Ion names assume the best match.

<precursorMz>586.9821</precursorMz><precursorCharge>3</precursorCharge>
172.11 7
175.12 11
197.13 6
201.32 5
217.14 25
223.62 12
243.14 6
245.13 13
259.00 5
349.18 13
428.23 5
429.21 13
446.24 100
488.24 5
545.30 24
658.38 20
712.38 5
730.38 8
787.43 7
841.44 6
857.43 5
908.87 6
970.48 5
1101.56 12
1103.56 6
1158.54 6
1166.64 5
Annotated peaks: [(175.12, "y_1"), (197.13, "internal-VP"), (217.14, "a_2"), (223.62, "y_4(2+)"), (245.13, "b_2"), (349.18, "y_3"), (428.23, "y_4-H2O"), (429.21, "y_4-NH3"), (446.24, "y_4"), (545.30, "y_5"), (658.38, "y_6"), (730.38, "b_6"), (787.43, "y_7"), (1101.56, "b_9")]
Candidate: MLDKIELEEIVPSSR
ID confidence: very high
Modified residues: none | Monoisotopic mass: 1757.9233 Da | Precursor mass error: +0.6 ppm | Explained intensity: 79% | Backbone bonds with an ion: 8 of 14 | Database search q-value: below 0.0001 | Protein match: ABC transporter, ATP-binding protein (SPD_2057, A0A0H2ZME2) | Residues: 288-302 | Taxon: Streptococcus pneumoniae

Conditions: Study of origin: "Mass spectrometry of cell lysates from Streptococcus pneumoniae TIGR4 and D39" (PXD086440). Species listed for the study: Streptococcus pneumoniae TIGR4 and Streptococcus pneumoniae D39. Filtered lysates separated on Superdex 75 SEC; fractions 4-5 concentrated (10 kDa cutoff), run on 12% SDS-PAGE, Coomassie-stained bands excised and trypsin-digested; LC-MS/MS on Q Exactive HF. The sample: strain: D39; genotype: wild type; material: cell lysate; extract: size-exclusion fractions 4-5, >10 kDa, SDS-PAGE band. Protease: trypsin. Data were collected on Q Exactive HF.